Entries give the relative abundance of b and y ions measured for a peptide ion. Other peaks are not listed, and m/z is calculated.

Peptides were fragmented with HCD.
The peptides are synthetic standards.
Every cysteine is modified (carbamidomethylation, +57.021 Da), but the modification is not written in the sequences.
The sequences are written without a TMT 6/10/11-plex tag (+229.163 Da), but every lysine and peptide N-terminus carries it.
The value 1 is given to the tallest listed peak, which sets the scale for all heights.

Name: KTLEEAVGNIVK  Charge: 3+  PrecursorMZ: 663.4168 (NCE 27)
{294.218, 0.02} (b1 2+) / {344.742, 0.01} (b2 2+) / {376.276, 0.27} (y1) / {401.284, 0.06} (b3 2+) / {429.784, 0.02} (y6 2+) /
{465.303, 0.02} (y7 2+) / {465.805, 0.13} (b4 2+) / {475.344, 0.66} (y2) / {529.824, 0.02} (y8 2+) / {530.326, 0.22} (b5 2+) /
{565.845, 0.47} (b6 2+) / {588.428, 0.14} (y3) / {615.379, 1.00} (b7 2+) / {643.890, 0.41} (b8 2+) / {700.911, 0.53} (b9 2+) /
{701.411, 0.29} (y11 2+) / {702.471, 0.17} (y4) / {757.453, 0.66} (b10 2+) / {759.493, 0.44} (y5) / {806.987, 0.14} (b11 2+) /
{858.561, 0.07} (y6) / {929.598, 0.03} (y7) / {930.602, 0.02} (b4) / {1058.641, 0.03} (y8) / {1059.645, 0.02} (b5) /
{1130.682, 0.03} (b6) / {1187.683, 0.02} (y9) / {1229.751, 0.01} (b7)

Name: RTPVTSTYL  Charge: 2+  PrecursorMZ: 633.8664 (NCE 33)
{132.102, 0.07} (y1) / {295.165, 0.47} (y2) / {342.224, 0.10} (b4 2+) / {386.271, 0.08} (b1) / {392.748, 0.12} (b5 2+) /
{396.213, 0.03} (y3) / {436.264, 0.20} (b6 2+) / {483.245, 0.01} (y4) / {486.787, 0.98} (b7 2+) / {568.319, 1.00} (b8 2+) /
{584.293, 0.01} (y5) / {683.440, 0.08} (b4) / {780.414, 0.03} (y7) / {784.488, 0.06} (b5) / {871.520, 0.08} (b6) /
{881.461, 0.01} (y8) / {972.568, 0.26} (b7) / {1135.631, 0.05} (b8)

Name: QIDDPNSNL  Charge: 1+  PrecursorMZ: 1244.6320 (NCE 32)
{358.229, 0.24} (b1) / {471.313, 0.11} (b2) / {544.273, 0.05} (y5) / {586.340, 0.31} (b3) / {701.367, 1.00} (b4) /
{798.419, 0.02} (b5) / {912.462, 0.06} (b6) / {999.494, 0.04} (b7) / {1113.537, 0.06} (b8)

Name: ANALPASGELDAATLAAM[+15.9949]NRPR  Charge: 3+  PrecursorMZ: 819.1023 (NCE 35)
{175.119, 0.06} (y1) / {271.662, 0.03} (y4 2+) / {272.172, 0.16} (y2) / {301.207, 0.12} (b1) / {415.250, 0.12} (b2) /
{486.287, 0.38} (b3) / {523.282, 0.01} (y9 2+) / {542.316, 0.03} (y4) / {594.319, 0.19} (y11 2+) / {599.371, 1.00} (b4) /
{708.375, 0.04} (y13 2+) / {760.388, 0.03} (y6) / {767.461, 0.22} (b6) / {831.425, 0.03} (y7) / {854.493, 0.10} (b7) /
{911.515, 0.07} (b8) / {928.968, 0.16} (y18 2+) / {944.509, 0.03} (y8) / {985.510, 0.03} (y19 2+) / {1021.028, 0.01} (y20 2+) /
{1040.557, 0.22} (b9) / {1045.557, 0.01} (y9) / {1078.050, 0.03} (y21 2+) / {1141.094, 0.01} (b21 2+) / {1153.641, 0.04} (b10) /
{1187.631, 0.03} (y11) / {1268.668, 0.16} (b11) / {1339.706, 0.03} (b12) / {1410.743, 0.03} (b13)

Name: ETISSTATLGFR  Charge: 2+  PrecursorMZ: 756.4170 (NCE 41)
{175.119, 1.00} (y1) / {322.187, 0.10} (y2) / {359.213, 0.91} (b1) / {379.209, 0.20} (y3) / {460.260, 0.79} (b2) /
{492.293, 0.20} (y4) / {573.345, 0.43} (b3) / {593.341, 0.12} (y5) / {660.377, 0.43} (b4) / {664.378, 0.17} (y6) /
{747.409, 0.42} (b5) / {765.425, 0.14} (y7) / {848.456, 0.39} (b6) / {852.457, 0.18} (y8) / {919.493, 0.33} (b7) /
{939.489, 0.42} (y9) / {1020.541, 0.26} (b8) / {1052.573, 0.23} (y10) / {1153.621, 0.37} (y11) / {1190.647, 0.05} (b10)

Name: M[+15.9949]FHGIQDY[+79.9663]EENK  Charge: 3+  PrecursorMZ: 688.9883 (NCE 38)
{331.170, 0.51} (b3 2+) / {359.681, 1.00} (b4 2+) / {376.276, 0.69} (y1) / {377.206, 0.12} (b1) / {416.223, 0.16} (b5 2+) /
{480.252, 0.11} (b6 2+) / {490.319, 0.62} (y2) / {524.274, 0.13} (b2) / {537.766, 0.30} (b7 2+) / {617.763, 0.05} (y7 2+) /
{619.361, 0.48} (y3) / {661.333, 0.19} (b3) / {718.354, 0.23} (b4) / {723.802, 0.04} (b9 2+) / {748.404, 0.38} (y4) /
{831.438, 0.11} (b5) / {959.497, 0.03} (b6) / {991.434, 0.21} (y5) / {1106.460, 0.24} (y6)

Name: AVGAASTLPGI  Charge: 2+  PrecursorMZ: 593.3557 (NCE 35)
{189.123, 0.05} (y2) / {286.176, 1.00} (y3) / {301.207, 0.06} (b1) / {399.260, 0.02} (y4) / {400.276, 0.09} (b2) /
{457.297, 0.06} (b3) / {528.334, 0.21} (b4) / {599.371, 0.18} (b5) / {686.403, 0.17} (b6) / {787.451, 0.36} (b7) /
{900.535, 0.13} (b8)

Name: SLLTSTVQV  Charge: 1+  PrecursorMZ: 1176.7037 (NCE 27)
{246.145, 0.02} (y2) / {317.202, 0.07} (b1) / {430.286, 0.21} (b2) / {543.370, 0.47} (b3) / {644.418, 0.48} (b4) /
{731.450, 0.36} (b5) / {832.498, 0.67} (b6) / {931.566, 1.00} (b7) / {1059.625, 0.70} (b8)